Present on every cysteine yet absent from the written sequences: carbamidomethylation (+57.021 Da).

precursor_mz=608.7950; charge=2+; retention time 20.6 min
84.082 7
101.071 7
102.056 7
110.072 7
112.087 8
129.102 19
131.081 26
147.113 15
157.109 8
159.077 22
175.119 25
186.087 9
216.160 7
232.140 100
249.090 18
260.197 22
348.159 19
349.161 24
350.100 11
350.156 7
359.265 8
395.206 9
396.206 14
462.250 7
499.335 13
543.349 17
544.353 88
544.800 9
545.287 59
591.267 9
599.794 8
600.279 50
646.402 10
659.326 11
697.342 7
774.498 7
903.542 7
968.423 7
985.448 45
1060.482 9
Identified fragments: {"y1": 175.119, "y2": 232.140, "y10": 1060.482, "b6": 659.326, "b9": 985.448, "y1-H2O": 157.109, "b9-NH3": 968.423, "precursor-H2O^2": 599.794, "precursor-NH3^2": 600.279, "immonium Q": 101.071, "immonium R-NH3": 112.087}
Proposed peptide: RGGPQYPNDGR [0.90]
Precursor error: +0.8 ppm; Matched intensity: 36%; Protein's organism: Ectocarpus siliculosus; Observed mass: 1215.575 Da; Residues the ladder does not order: G2-Y6, P7-D9
Likely interfering peptide: GQQEKFPVRK [z=2] - y1 147.113, b2 186.087, y4 499.335, y5 646.402, y6 774.498, y7 903.542

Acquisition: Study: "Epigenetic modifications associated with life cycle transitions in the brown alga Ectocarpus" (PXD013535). The sample material stems from Ectocarpus siliculosus. Digestion of the proteins employed trypsin. Fragmentation by HCD; spectra measured on Q Exactive HF-X.